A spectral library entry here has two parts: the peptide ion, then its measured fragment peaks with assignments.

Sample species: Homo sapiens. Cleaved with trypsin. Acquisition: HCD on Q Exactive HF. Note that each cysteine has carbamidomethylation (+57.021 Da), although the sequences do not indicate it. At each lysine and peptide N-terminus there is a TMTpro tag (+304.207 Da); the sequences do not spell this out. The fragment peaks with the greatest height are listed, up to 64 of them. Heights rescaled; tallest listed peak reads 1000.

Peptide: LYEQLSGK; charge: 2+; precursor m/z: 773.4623
| 101.072 | 53 | immonium Q
| 110.072 | 220 |
| 120.081 | 79 |
| 136.076 | 201 | immonium Y
| 156.077 | 42 |
| 159.092 | 36 |
| 173.150 | 55 |
| 175.119 | 95 |
| 179.170 | 58 |
| 213.036 | 72 |
| 213.049 | 45 |
| 230.171 | 401 |
| 232.141 | 54 |
| 232.177 | 124 |
| 233.181 | 324 |
| 248.194 | 37 |
| 304.231 | 46 |
| 305.215 | 510 | intact tag
| 323.225 | 120 |
| 388.289 | 100 |
| 390.304 | 440 | a1
| 418.299 | 1000 | b1
| 421.172 | 73 | int YEQ
| 451.321 | 317 | y1
| 508.342 | 494 | y2
| 553.369 | 82 | a2
| 581.363 | 347 | b2
| 595.375 | 709 | y3
| 682.410 | 107 | a3
| 708.459 | 353 | y4
| 710.406 | 460 | b3
| 718.450 | 40 |
| 727.432 | 106 |
| 741.478 | 78 |
| 764.458 | 45 | parent-H2O++
| 810.470 | 112 | a4
| 819.492 | 129 | y5-NH3
| 827.440 | 35 |
| 828.441 | 83 |
| 836.517 | 221 | y5
| 838.464 | 586 | b4
| 923.552 | 87 | a5
| 947.550 | 53 | y6-H2O
| 951.550 | 348 | b5
| 965.562 | 207 | y6
| 968.489 | 40 |
| 973.506 | 38 |
| 1020.572 | 56 | b6-H2O
| 1038.583 | 167 | b6
| 1095.605 | 78 | b7
| 1113.618 | 58 |
| 1128.624 | 331 | y7
| 1241.707 | 95 |
| 1313.746 | 48 |
| 1316.754 | 95 |
| 1367.768 | 75 |
| 1368.773 | 81 |
| 1372.772 | 62 |
| 1373.785 | 65 |
| 1384.780 | 336 |
| 1385.781 | 729 |
| 1388.792 | 225 |
| 1389.791 | 296 |
| 1390.797 | 518 |
Chance of being right: 0.99